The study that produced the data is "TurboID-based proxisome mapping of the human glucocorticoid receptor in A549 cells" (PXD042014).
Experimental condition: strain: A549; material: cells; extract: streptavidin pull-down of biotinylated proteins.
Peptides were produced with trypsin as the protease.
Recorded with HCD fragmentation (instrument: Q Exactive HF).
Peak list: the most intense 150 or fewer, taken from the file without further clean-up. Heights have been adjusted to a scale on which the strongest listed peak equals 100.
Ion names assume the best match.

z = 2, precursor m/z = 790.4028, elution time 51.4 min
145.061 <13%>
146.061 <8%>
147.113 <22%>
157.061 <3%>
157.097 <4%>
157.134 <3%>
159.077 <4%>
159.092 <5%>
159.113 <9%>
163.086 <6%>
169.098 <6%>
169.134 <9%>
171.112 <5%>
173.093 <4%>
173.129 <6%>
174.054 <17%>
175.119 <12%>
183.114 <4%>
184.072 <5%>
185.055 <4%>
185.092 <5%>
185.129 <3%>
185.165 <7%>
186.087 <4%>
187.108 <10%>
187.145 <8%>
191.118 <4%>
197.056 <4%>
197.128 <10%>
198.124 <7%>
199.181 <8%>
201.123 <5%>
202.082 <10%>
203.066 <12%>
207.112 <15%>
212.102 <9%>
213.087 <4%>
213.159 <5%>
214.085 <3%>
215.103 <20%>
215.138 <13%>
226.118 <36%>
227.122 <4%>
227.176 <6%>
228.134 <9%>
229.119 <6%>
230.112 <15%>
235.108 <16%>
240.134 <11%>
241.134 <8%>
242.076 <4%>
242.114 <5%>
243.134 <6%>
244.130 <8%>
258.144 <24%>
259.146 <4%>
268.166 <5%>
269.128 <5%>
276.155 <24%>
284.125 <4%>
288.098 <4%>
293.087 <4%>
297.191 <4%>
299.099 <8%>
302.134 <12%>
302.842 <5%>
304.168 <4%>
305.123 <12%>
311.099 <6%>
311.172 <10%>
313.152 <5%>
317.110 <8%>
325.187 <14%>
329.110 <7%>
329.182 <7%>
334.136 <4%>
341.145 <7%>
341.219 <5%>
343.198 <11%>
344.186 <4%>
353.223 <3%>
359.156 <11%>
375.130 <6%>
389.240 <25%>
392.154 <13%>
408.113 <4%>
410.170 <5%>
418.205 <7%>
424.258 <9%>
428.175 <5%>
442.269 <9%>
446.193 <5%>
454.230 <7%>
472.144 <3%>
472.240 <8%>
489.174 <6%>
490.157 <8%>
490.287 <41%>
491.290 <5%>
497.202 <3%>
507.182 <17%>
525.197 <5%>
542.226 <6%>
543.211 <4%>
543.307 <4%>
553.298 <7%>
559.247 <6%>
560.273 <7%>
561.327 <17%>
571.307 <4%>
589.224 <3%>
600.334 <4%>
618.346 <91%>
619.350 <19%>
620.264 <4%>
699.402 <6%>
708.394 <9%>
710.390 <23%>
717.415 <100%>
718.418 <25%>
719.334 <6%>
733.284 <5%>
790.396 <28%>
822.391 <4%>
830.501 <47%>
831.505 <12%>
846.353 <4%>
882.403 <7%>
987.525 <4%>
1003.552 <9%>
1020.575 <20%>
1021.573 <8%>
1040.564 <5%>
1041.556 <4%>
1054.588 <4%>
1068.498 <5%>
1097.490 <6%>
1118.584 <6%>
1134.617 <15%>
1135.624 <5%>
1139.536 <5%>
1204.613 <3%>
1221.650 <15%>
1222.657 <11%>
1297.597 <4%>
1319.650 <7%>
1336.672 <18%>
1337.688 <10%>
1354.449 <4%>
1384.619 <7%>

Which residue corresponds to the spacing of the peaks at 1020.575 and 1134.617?
Difference 114.042, in line with asparagine (N) (residue mass 114.043).

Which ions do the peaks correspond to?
{"147.113": "y1", "276.155": "y2", "389.240": "y3", "490.287": "y4", "561.327": "y5", "618.346": "y6", "717.415": "y7", "830.501": "y8", "1020.575": "y9", "1134.617": "y10", "1221.650": "y11", "1336.672": "y12", "145.061": "b2", "244.130": "b3", "359.156": "b4", "446.193": "b5", "258.144": "y2-H2O", "600.334": "y6-H2O", "699.402": "y7-H2O", "1003.552": "y9-NH3", "1204.613": "y11-NH3", "1319.650": "y12-NH3", "226.118": "b3-H2O", "341.145": "b4-H2O", "428.175": "b5-H2O", "542.226": "b6-H2O", "543.211": "b6-NH3", "733.284": "b7-NH3", "157.097": "int(VG)", "159.113": "int(SV-CO)", "169.098": "int(SV-H2O)", "173.093": "int(AT)", "184.072": "int(SN-H2O)", "185.055": "int(DS-H2O)", "185.165": "int(IV-CO)", "187.108": "int(SV)", "187.145": "int(TL-CO)", "197.128": "int(TL-H2O)", "202.082": "int(SN)", "203.066": "int(DS)", "212.102": "int(GAT-H2O)", "213.159": "int(IV)", "215.103": "int(VD)", "215.138": "int(TL)", "228.134": "int(VGA)", "230.112": "int(GAT)", "243.134": "int(LE)", "284.125": "int(SVD-H2O)", "299.099": "int(DSN-H2O)", "302.134": "int(SVD)", "304.168": "int(W(kyn)I)", "305.123": "int(NW(kyn))", "317.110": "int(DSN)", "329.182": "int(VGAT)", "341.219": "int(IVGA)", "343.198": "int(GATL)", "392.154": "int(SNW(kyn))", "507.182": "int(DSNW(kyn))", "159.092": "imm(W)", "227.122": "b3-H2O M+1", "259.146": "y2-H2O M+1", "491.290": "y4 M+1", "619.350": "y6 M+1", "718.418": "y7 M+1", "831.505": "y8 M+1", "1021.573": "y9 M+1", "1135.624": "y10 M+1", "1222.657": "y11 M+1"}

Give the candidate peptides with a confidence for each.
GSVDSNW(kyn)IVGATLEK
P(correct): 90%

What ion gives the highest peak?
m/z 717.415 corresponds to y7, i.e. the last 7 residues (VGATLEK), charge 1+.